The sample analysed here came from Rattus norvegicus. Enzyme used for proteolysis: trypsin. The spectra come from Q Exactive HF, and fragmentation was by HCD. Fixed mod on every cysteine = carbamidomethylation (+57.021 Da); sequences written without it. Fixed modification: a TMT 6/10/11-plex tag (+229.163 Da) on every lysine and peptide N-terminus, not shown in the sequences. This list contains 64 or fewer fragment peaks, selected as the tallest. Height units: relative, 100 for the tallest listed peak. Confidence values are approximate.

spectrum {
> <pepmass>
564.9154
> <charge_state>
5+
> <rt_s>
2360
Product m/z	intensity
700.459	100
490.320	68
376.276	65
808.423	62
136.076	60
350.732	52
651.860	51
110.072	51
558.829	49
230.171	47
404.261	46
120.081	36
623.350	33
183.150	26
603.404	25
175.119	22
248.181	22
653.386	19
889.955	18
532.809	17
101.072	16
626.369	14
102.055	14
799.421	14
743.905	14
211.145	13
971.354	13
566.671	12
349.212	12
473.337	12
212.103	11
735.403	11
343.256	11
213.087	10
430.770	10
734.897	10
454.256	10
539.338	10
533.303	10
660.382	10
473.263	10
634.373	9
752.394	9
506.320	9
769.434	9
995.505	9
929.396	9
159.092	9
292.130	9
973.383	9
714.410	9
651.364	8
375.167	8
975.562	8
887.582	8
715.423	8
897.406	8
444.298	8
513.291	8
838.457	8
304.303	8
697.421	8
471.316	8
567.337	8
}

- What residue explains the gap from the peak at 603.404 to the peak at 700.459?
  With a residue mass of 97.053, proline (P) matches the gap of 97.055.

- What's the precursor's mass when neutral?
  A neutral mass of 2819.541 Da follows from (m/z − 1.00728) × 5.

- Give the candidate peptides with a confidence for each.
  {"GYKPPDEGPSEYQTIPLNK": "99%"}

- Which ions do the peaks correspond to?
  - 101.07: Imm-Q
- 102.06: Imm-E
- 136.08: Imm-Y
- 183.15: internal IP-CO
- 211.15: internal IP
- 213.09: internal PD
- 230.17: whole tag
- 292.13: internal YQ
- 350.73: y4++
- 376.28: y1
- 404.26: b3++
- 490.32: y2
- 558.83: b6++
- 603.40: y3
- 623.35: b7++
- 651.86: b8++
- 700.46: y4
- 734.90: b10-H2O++
- 735.40: b10-H2O++ 13C
- 743.91: b10++
- 799.42: b11-H2O++
- 808.42: b11++
- 889.96: b12++
- 995.51: b14-H2O++

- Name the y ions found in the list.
  y1, y2, y3 and y4.